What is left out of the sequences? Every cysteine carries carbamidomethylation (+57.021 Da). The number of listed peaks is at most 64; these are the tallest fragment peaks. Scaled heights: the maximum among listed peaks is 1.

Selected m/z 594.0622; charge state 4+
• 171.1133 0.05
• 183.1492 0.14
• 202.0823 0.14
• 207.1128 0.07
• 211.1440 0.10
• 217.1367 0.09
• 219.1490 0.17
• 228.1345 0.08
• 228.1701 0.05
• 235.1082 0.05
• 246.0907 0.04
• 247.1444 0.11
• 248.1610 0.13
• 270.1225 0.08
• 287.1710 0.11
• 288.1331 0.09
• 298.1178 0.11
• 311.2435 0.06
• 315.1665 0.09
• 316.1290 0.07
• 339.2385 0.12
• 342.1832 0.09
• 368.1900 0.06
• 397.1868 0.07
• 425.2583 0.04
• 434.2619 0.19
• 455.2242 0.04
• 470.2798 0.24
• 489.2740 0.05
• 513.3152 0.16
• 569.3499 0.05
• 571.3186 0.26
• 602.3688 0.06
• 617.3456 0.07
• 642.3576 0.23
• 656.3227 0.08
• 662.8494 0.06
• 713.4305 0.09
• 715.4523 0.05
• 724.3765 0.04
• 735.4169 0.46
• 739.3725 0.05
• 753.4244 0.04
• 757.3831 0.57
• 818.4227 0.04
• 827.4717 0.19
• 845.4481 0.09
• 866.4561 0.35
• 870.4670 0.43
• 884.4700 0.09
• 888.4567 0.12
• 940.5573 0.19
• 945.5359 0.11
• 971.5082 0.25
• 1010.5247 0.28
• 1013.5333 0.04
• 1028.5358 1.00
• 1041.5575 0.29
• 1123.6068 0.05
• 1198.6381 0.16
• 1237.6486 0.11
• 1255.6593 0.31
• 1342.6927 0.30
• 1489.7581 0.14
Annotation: 248.1610 [y2 +TK] | 434.2619 [y4 +SV] | 571.3186 [y5 +H] | 642.3576 [y6 +A] | 757.3831 [y7 +D] | 870.4670 [y8 +I] | 971.5082 [y9 +T] | 1028.5358 [y10 +G] | 1198.6381 [y12 +GL] | 1255.6593 [y13 +G] | 1342.6927 [y14 +S] | 1489.7581 [y15 +F] | 316.1290 [b2 +EW] | 753.4244 [b6] | 884.4700 [b7 +M] | 739.3725 [y7-H2O] | 1010.5247 [y10-H2O] | 1123.6068 [y11-H2O] | 1237.6486 [y13-H2O] | 662.8494 [y14-H2O++] | 298.1178 [b2-H2O] | 397.1868 [b3-H2O] | 735.4169 [b6-H2O] | 1013.5333 [b8-H2O] | 288.1331 [a2] | 171.1133 [int GL] | 183.1492 [int PI-CO] | 202.0823 [int SGG] | 207.1128 [int FS-CO] | 211.1440 [int PI] | 228.1345 [int GGL] | 228.1701 [int VK] | 235.1082 [int FS] | 315.1665 [int SGGL] | 339.2385 [int KPI] | 342.1832 [int PIM] | 470.2798 [int KPIM]
Proposed sequence: EWVKPIMFSGGLGTIDAHSVTK
Conf.: very high
Alternatives: none
Mass error: -0.1 ppm
Intensity explained: 70%
Bonds covered: 14 of 21
Protein's organism: Nematostella vectensis
Observed mass: 2372.220 Da
Order taken from the database: E1-W2, V3-I6, G11-L12, S19-V20, T21-K22

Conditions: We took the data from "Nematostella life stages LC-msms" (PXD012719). The sample was taken from Nematostella vectensis. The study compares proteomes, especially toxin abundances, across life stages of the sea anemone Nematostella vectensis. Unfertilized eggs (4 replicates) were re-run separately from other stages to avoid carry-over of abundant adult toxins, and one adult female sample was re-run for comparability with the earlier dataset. Digestion enzyme: trypsin. The spectra were recorded on Q Exactive. Charge deconvolution was applied to those fragments whose charge was readable.